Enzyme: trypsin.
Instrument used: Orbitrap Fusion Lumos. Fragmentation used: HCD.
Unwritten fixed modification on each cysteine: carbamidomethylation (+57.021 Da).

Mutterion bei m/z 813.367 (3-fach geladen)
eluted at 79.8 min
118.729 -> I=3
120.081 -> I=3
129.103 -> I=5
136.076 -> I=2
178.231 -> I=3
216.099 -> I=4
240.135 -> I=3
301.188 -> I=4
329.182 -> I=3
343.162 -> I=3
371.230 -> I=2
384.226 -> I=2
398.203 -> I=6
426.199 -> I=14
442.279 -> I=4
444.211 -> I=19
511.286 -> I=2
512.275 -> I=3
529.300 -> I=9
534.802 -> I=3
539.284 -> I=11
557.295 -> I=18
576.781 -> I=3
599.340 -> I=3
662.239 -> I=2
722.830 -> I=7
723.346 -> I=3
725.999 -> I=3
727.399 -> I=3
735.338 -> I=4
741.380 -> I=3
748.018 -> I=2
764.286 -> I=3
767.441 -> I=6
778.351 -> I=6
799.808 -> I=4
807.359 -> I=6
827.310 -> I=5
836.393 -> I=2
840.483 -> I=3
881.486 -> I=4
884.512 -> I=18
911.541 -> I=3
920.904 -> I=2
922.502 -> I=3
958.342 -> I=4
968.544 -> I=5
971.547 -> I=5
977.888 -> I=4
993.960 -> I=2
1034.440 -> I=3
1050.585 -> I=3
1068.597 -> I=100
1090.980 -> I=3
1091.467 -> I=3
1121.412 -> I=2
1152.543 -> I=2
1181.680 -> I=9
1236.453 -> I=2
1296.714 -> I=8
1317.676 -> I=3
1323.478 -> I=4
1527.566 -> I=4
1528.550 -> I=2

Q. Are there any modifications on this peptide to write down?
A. None.

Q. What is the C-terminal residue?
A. Serine, symbol S.

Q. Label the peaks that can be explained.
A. {"y7": 827.31, "y8": 958.34, "y9": 1121.41, "y10": 1236.45, "y11": 1323.48, "y11(2+)": 662.24, "y13": 1527.57, "y13(2+)": 764.29, "y14(2+)": 799.81, "y17(2+)": 977.89, "y18(2+)": 1034.44, "y19(2+)": 1090.98, "b3": 371.23, "b5": 599.34, "b6": 727.40, "b7": 840.48, "b9": 968.54, "b12": 1317.68, "b17(2+)": 993.96, "b2-H2O": 240.14, "parent-H2O(3+)": 807.36, "imm F": 120.08, "imm Y": 136.08}

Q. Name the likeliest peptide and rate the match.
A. KELLDQLAGFSDYMHTHGCES [near certain]
Looks chimeric with: TGGLDLPSPPTDTLLK, 2+, precursor 812.95. Ions: b3 216.10, b4 329.18, b5 444.21, b6 557.30, b8 741.38, y8 884.51, y9 971.55, y10 1068.60, y11 1181.68, y12 1296.71